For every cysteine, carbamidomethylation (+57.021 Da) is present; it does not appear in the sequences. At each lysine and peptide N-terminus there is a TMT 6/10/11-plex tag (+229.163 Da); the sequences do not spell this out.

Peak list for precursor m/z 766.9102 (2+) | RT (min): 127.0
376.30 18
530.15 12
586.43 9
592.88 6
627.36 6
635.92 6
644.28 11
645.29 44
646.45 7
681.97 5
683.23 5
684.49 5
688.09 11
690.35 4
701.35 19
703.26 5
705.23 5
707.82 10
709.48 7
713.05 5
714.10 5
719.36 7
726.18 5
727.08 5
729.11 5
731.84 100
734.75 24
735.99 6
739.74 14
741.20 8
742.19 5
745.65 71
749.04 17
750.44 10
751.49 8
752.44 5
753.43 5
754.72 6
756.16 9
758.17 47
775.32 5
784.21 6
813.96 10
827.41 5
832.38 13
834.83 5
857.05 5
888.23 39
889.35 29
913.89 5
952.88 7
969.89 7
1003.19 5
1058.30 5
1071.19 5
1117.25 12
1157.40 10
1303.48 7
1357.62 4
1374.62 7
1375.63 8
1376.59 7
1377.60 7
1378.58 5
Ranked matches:
* SVNDIMPMIGAR, probability 0.90
Matched intensity: 19%; Bonds covered: 4 of 11; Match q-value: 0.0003; From protein: PAN2-PAN3 deadenylation complex subunit PAN3 (PAN3, Q58A45); Protein positions: 741-752; Organism: Homo sapiens; Observed mass: 1531.806 Da
Peak assignments:
- b3, 530.15
- y6, 644.28
- b4, 645.29
- b4 iso1, 646.45
- b5-NH3, 741.20
- b5-NH3 iso1, 742.19
- y7, 775.32
- y8, 888.23
- y9, 1003.19
- y10 or b8, 1117.25

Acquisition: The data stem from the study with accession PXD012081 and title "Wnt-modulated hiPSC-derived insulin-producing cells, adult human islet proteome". Organism: Homo sapiens. The study tests whether modulating Wnt signalling (WNT3A, WNT4, WNT5A, WNT5B, WNT5A plus WNT5B, or the tankyrase inhibitor G007-LK) helps hiPSC-derived stage 7 insulin-producing cells mature toward adult human islets. Cells from three hiPSC lines at stages S6, S7 day 7, S7 day 14 and Wnt-modulated S7 cells, together with pooled adult human islets, were compared by TMT 11-plex global proteomics. Each LC-MS run is one basic-pH fraction of a multiplexed pool, so each run holds all conditions. Recorded for this sample: run type: fraction series; material: hiPSC-derived pancreatic endocrine cells and adult pancreatic islets (mixed in TMT pool); extract: basic pH reversed-phase peptide fraction. The peptides come from proteins digested with trypsin. Instrument: Orbitrap Fusion; fragmentation: CID. Expect fragment mass errors of up to 0.5 m/z.